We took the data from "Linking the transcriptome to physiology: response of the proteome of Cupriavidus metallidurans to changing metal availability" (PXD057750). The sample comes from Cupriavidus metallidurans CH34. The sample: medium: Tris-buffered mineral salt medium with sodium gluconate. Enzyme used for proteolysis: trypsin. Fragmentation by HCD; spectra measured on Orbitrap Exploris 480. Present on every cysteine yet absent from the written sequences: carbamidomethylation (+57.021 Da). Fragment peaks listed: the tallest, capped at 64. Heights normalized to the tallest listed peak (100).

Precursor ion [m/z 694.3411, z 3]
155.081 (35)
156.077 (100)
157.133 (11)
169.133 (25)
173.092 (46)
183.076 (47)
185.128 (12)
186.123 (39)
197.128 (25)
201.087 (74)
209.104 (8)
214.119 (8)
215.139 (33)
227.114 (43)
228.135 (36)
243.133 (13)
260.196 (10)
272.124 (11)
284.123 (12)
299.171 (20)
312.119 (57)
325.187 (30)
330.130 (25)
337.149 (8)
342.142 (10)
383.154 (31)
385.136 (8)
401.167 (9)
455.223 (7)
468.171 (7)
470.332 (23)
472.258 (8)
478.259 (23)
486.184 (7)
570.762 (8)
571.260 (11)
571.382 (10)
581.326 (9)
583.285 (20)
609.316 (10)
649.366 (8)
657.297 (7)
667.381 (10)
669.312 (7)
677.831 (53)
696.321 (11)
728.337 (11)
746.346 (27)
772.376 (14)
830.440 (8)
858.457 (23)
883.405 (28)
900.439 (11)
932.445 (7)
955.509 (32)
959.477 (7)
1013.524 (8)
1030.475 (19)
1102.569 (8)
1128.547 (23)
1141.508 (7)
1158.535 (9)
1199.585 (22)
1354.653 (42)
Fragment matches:
y1 +H	156.077
y2 +A	227.114
y3 +D	342.142
y4 +L	455.223
y6 +GA	583.285
y7 +Y	746.346
y8 +H	883.405
y9 +F	1030.475
y10 +Q	1158.535
y12 +PV	1354.653
y12²⁺	677.831
b2 +EA	201.087
b3 +E	330.130
b4 +A	401.167
y2-H2O	209.104
y7-H2O	728.337
y10-NH3	1141.508
y10-H2O²⁺	570.762
y10-NH3²⁺	571.260
y12-NH3²⁺	669.312
b2-H2O	183.076
b3-H2O	312.119
b4-H2O	383.154
a2	173.092
int(AL-CO)	157.133
int(VP-CO)	169.133
int(AL)	185.128
int(NV-CO)	186.123
int(VP)	197.128
int(NV)	214.119
int(LN)	228.135
int(AEA)	272.124
int(ALN)	299.171
int(PVQ)	325.187
int(PVQF)	472.258
int(PVQFH)	609.316
int(PVQFHY)	772.376
Hits:
* EAEALNVPVQFHYGALDAH: almost certain
Precursor mass error: +0.0 ppm
Intensity explained: 71%
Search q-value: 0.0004
Protein match: Carboxymethylenebutenolidase (Dienelactone) hydrolase (DLH) (Rmet_3645, Q1LH59)
Taxon: Cupriavidus metallidurans
Neutral mass: 2080.001 Da
Termini: one end was not made by the enzyme